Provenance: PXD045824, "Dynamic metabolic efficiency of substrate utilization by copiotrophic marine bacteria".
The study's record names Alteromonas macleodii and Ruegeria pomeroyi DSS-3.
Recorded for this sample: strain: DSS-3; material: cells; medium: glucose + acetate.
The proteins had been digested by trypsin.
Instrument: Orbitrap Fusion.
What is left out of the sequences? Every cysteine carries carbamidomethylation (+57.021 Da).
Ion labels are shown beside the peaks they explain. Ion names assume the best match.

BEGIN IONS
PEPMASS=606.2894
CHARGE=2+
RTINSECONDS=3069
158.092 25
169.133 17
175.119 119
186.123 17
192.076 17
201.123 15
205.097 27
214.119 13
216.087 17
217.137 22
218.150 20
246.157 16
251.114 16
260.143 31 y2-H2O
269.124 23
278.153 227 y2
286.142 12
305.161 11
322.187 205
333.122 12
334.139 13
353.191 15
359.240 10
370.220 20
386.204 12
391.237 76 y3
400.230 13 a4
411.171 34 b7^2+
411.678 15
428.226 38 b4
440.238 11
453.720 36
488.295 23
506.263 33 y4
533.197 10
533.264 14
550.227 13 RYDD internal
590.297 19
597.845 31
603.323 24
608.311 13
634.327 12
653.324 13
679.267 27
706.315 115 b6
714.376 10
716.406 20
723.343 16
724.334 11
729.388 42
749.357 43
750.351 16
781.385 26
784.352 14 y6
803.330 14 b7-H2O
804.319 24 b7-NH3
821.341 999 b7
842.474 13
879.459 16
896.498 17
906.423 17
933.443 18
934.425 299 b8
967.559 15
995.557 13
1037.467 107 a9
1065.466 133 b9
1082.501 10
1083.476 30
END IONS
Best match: AAERYDDIMK
Probability: 99%
Modifications: none; Share of listed intensity explained: 63%; Bond coverage: 5 of 9; Taxon: Ruegeria pomeroyi; Stretches of unproven order: A1-R4, Y5-D6